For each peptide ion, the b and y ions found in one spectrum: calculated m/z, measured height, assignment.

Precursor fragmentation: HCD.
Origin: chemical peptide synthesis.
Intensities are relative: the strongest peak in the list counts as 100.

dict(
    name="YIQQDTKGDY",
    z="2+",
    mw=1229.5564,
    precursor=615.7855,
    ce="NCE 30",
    peakList={182.081: (48, "y1"), 277.155: (68, "b2"), 297.108: (11, "y2"), 405.213: (32, "b3"), 477.712: (26, "y8(2+)"), 482.225: (37, "y4"), 583.272: (59, "y5"), 698.299: (71, "y6"), 826.358: (46, "y7"), 954.416: (100, "y8"), 1049.490: (11, "b9"), 1067.500: (12, "y9")}
)

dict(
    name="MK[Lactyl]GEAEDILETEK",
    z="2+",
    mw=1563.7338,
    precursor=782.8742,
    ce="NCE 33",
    peakList={147.113: (11, "y1"), 276.155: (6, "y2"), 332.164: (30, "b2"), 377.203: (19, "y3"), 389.185: (10, "b3"), 506.246: (16, "y4"), 518.228: (7, "b4"), 619.330: (27, "y5"), 732.414: (14, "y6"), 847.441: (16, "y7"), 976.483: (17, "y8"), 1047.520: (26, "y9"), 1176.563: (13, "y10"), 1233.584: (100, "y11"), 1433.701: (5, "y12")}
)

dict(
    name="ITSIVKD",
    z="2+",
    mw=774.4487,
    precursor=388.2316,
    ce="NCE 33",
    peakList={134.045: (3, "y1"), 215.139: (21, "b2"), 262.140: (100, "y2"), 302.171: (28, "b3"), 361.208: (47, "y3"), 474.292: (9, "y4"), 561.324: (31, "y5"), 662.372: (30, "y6")}
)

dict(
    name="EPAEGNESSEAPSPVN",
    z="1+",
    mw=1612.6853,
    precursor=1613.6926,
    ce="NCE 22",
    peakList={329.182: (7, "y3"), 513.267: (73, "y5"), 584.304: (52, "y6"), 713.346: (10, "y7"), 800.378: (11, "y8"), 887.411: (15, "y9"), 901.353: (6, "b9"), 1016.453: (7, "y10"), 1030.396: (24, "b10"), 1101.433: (100, "b11"), 1187.517: (10, "y12"), 1285.518: (30, "b13"), 1316.560: (5, "y13"), 1481.639: (32, "b15")}
)

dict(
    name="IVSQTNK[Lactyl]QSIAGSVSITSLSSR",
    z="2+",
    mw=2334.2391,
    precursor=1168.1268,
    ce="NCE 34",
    peakList={175.119: (17, "y1"), 213.160: (16, "b2"), 262.151: (10, "y2"), 349.183: (29, "y3"), 462.267: (12, "y4"), 529.298: (6, "b5"), 549.299: (22, "y5"), 643.341: (5, "b6"), 650.347: (44, "y6"), 650.349: (44, "b12(2+)"), 763.431: (12, "y7"), 843.457: (15, "b7"), 850.463: (56, "y8"), 949.531: (16, "y9"), 1036.563: (22, "y10"), 1037.555: (9, "b20(2+)"), 1058.548: (6, "b9"), 1093.585: (77, "y11"), 1164.622: (100, "y12"), 1277.706: (28, "y13"), 1364.738: (68, "y14"), 1492.797: (43, "y15"), 1692.913: (17, "y16"), 1806.956: (9, "y17"), 1908.003: (7, "y18")}
)

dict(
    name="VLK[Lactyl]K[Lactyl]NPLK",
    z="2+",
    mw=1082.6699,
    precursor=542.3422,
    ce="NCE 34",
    peakList={147.113: (19, "y1"), 213.160: (12, "b2"), 260.197: (6, "y2"), 357.250: (31, "y3"), 364.221: (2, "b5(2+)"), 413.276: (11, "b3"), 436.266: (19, "y6(2+)"), 471.293: (22, "y4"), 492.808: (23, "y7(2+)"), 613.392: (2, "b4"), 671.409: (56, "y5"), 727.435: (5, "b5"), 824.488: (1, "b6"), 871.525: (100, "y6"), 937.572: (1, "b7"), 984.609: (29, "y7")}
)

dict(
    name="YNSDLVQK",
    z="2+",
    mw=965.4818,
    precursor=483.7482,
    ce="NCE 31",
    peakList={147.113: (23, "y1"), 244.166: (5, "y4(2+)"), 275.171: (47, "y2"), 278.114: (33, "b2"), 365.146: (3, "b3"), 374.240: (29, "y3"), 480.173: (3, "b4"), 487.324: (32, "y4"), 593.257: (3, "b5"), 602.351: (18, "y5"), 689.383: (100, "y6"), 803.426: (71, "y7")}
)

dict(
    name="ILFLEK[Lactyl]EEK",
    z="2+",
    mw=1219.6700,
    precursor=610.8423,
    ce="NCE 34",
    peakList={147.113: (6, "y1"), 227.175: (35, "b2"), 276.155: (4, "y2"), 374.244: (5, "b3"), 405.198: (7, "y3"), 424.224: (1, "y6(2+)"), 497.758: (2, "y7(2+)"), 605.314: (21, "y4"), 734.357: (30, "y5"), 847.441: (42, "y6"), 994.509: (100, "y7"), 1107.593: (22, "y8")}
)

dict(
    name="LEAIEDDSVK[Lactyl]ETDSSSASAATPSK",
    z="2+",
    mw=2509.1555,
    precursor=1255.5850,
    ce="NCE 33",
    peakList={243.134: (54, "b2"), 314.171: (100, "b3"), 331.198: (83, "y3"), 427.255: (13, "b4"), 432.245: (37, "y4"), 503.282: (18, "y5"), 661.352: (24, "y7"), 732.389: (12, "y8"), 819.421: (15, "y9"), 993.485: (24, "y11"), 1209.559: (45, "y13"), 1338.602: (50, "y14"), 1538.718: (36, "y15")}
)

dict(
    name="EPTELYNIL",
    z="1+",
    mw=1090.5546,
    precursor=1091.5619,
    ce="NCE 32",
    peakList={328.150: (77, "b3"), 457.193: (74, "b4"), 570.277: (100, "b5"), 733.340: (60, "b6"), 847.383: (63, "b7"), 960.467: (23, "b8")}
)